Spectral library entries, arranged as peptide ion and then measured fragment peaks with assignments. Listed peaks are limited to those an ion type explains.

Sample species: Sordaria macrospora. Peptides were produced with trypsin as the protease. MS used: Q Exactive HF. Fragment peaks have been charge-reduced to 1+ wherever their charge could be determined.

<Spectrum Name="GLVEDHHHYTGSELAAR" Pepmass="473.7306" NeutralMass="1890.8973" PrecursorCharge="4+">
<x>136.076 143.118 158.093 171.113 175.119 229.129 246.157 317.193 430.280 463.218 586.269 651.315 667.298 703.375 731.822 788.365 1060.494 1088.490 1246.554 1315.584 1444.632</x>
<abundance>20 30 14 12 52 7 33 100 30 8 7 7 9 27 13 6 17 7 9 39 21</abundance>
<assignment>"immonium Y" "a2" "y1-17" "b2" "y1" "y2-17" "y2" "y3" "y4" "b8^2" "b10-18^2" "b6" "b12^2" "y7" "b13^2" "b7" "a9" "b9" "b11" "b12-18" "b13-18"</assignment>
</Spectrum>
Reliability: confident

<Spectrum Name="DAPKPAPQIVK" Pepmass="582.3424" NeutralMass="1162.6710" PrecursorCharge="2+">
<x>84.082 86.097 129.103 130.087 147.113 159.077 187.072 246.182 339.205 394.211 438.271 507.295 524.835 584.378 606.361 619.357 752.468 805.421 880.564 918.510 977.618 1163.683</x>
<abundance>12 28 67 12 23 13 9 14 6 5 4 10 7 20 9 13 100 21 6 8 25 45</abundance>
<assignment>"immonium K-17" "immonium L/I" "y1-18" "y1-17" "y1" "a2" "b2" "y2" "internal PQI" "b4-18" "internal PQIV" "internal PAPQI" "y10^2" "y5" "internal PAPQIV" "internal PKPAPQ" "y7" "b8" "y8" "b9" "y9" "p"</assignment>
</Spectrum>
Reliability: confident

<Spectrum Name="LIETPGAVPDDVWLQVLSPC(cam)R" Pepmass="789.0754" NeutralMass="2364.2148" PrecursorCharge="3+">
<x>175.120 199.181 200.140 213.087 226.119 227.176 228.136 242.150 325.188 328.114 341.219 356.221 415.182 427.182 428.234 432.203 457.267 502.209 519.235 537.267 613.263 632.319 664.370 682.380 726.346 731.388 763.438 781.449 841.440 842.424 859.446 972.532 1108.555 1158.611 1189.617 1207.626 1393.707 1584.792</x>
<abundance>16 23 5 6 15 19 5 9 16 18 5 8 12 14 6 44 11 6 100 5 17 95 7 11 14 62 14 32 8 9 76 34 11 21 6 29 8 12</abundance>
<assignment>"y1" "a2" "internal QV-28" "internal PD" "internal PGA" "b2" "internal QV" "internal LQ" "internal PGAV" "internal PDD" "internal LQV" "b3" "y3-17" "internal VPDD" "internal WLQ" "y3" "b4" "y4-17" "y4" "internal PGAVPD" "internal PDDVW" "y5" "b7-18" "b7" "internal PDDVWL" "y6" "b8-18" "b8" "y7-18" "y14^2" "y7" "y8" "b11" "y9" "b12-18" "b12" "b13" "y13"</assignment>
</Spectrum>
Reliability: confident